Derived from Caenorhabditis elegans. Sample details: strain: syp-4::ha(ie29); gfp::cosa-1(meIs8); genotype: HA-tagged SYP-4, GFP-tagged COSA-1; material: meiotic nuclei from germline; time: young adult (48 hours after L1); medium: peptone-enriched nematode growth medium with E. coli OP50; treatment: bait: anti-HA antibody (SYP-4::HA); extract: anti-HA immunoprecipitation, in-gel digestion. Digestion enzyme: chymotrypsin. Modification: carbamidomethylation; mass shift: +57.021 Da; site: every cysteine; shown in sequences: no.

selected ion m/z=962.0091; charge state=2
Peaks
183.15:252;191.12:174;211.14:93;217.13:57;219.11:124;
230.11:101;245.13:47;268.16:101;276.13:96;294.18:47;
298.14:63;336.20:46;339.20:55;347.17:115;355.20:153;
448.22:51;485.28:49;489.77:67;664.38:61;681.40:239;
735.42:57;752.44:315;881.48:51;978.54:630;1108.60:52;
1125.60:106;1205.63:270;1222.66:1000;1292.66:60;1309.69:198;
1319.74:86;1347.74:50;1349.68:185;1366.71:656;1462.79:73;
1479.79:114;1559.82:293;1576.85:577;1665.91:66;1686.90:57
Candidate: AFQPIGSPFPEAPVRVPN
ID confidence: 99%
Elemental formula: C90H135N23O24
Monoisotopic mass: 1922.0050 Da
Precursor mass error: -0.7 ppm
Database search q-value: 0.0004
Measured neutral mass: 1922.004 Da
Order not fixed by the main ion series: A1-F2, P13-V14, R15-V16, P17-N18
Identified fragments: 183.15 = int PI-CO, 191.12 = a2, 211.14 = int PI, 217.13 = int PF-CO, 219.11 = b2, 230.11 = y2, 245.13 = int PF, 268.16 = int PIG, 276.13 = int FQ, 298.14 = int PEA, 339.20 = int QPI, 347.17 = b3, 355.20 = int PIGS, 485.28 = y4, 489.77 = y9^2, 664.38 = y6-NH3, 681.40 = y6, 735.42 = y7-NH3, 752.44 = y7, 881.48 = y8, 978.54 = y9, 1125.60 = y10, 1205.63 = y11-NH3, 1222.66 = y11, 1292.66 = y12-NH3, 1309.69 = y12, 1349.68 = y13-NH3, 1366.71 = y13, 1479.79 = y14, 1559.82 = y15-NH3, 1576.85 = y15, 1686.90 = y16-H2O